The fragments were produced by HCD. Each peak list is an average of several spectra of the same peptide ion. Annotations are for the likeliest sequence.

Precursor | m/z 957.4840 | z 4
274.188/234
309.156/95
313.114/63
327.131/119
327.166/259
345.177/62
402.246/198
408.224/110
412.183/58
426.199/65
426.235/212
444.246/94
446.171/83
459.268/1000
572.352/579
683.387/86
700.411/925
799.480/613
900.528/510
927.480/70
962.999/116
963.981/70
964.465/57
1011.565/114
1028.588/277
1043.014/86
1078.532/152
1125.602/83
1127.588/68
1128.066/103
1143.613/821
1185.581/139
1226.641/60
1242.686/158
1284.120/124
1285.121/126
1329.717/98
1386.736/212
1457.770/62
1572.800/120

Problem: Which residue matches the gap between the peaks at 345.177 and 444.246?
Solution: Measured gap 99.069 versus residue mass 99.068: a match to valine (V).

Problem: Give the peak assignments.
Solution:
- 274.188: y2+
- 327.166: b4-H2O+
- 345.177: b4+
- 402.246: y3+
- 426.235: b5-H2O+
- 444.246: b5+
- 446.171: internal C[Carbamidomethyl]AVD
- 459.268: y4+
- 572.352: y5+
- 683.387: y6-NH3+
- 700.411: y6+
- 799.480: y7+
- 900.528: y8+
- 927.480: b19++
- 962.999: b20++
- 1011.565: y9-NH3+
- 1028.588: y9+
- 1043.014: b21++
- 1078.532: b22++
- 1125.602: y10-H2O+
- 1128.066: b23++
- 1143.613: y10+
- 1185.581: b24++
- 1242.686: y11+
- 1284.120: b27-H2O++
- 1329.717: y12+
- 1386.736: y13+
- 1457.770: y14+
- 1572.800: y15+

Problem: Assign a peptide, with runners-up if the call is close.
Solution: AATTVNGGTVHFKGEVVNAAC[Carbamidomethyl]AVDAGSVDQTVQLGQVR
Estimated confidence: secure, 99%

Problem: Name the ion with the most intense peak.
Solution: The m/z 459.268 peak is y4+, meaning the last 4 residues (GQVR), charge 1+.

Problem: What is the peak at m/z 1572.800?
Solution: m/z 1572.800 corresponds to y15+, i.e. the last 15 residues (DAGSVDQTVQLGQVR), charge 1+.